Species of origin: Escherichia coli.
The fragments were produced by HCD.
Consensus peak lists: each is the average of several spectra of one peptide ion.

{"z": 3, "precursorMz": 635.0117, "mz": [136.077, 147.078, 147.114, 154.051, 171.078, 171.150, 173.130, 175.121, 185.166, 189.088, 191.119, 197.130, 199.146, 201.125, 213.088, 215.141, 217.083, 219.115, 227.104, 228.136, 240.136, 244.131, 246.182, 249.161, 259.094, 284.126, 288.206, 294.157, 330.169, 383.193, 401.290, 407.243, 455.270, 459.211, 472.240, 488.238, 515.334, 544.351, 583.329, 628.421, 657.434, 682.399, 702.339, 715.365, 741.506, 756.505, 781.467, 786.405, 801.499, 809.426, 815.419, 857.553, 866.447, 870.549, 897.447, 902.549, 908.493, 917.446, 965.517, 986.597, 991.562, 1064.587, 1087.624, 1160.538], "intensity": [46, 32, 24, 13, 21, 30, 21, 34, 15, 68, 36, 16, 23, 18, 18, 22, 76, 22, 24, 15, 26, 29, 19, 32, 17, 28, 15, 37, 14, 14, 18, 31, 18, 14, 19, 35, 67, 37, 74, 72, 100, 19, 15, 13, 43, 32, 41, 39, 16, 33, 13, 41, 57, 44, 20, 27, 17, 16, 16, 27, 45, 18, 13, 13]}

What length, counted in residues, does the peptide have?
17 residues long.

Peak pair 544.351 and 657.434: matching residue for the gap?
The gap is 113.083, which matches leucine or isoleucine (L/I), residue mass 113.084.

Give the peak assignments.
[(147.114, "y1"), (189.088, "a2"), (217.083, "b2"), (246.182, "y2"), (294.157, "b5^2+"), (330.169, "b3"), (459.211, "b4"), (544.351, "y5"), (657.434, "y6"), (715.365, "b6"), (756.505, "y7"), (786.405, "b7"), (857.553, "y8"), (917.446, "b8"), (986.597, "y9")]

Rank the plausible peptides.
1) SELEKQAMETVINALVK 0.99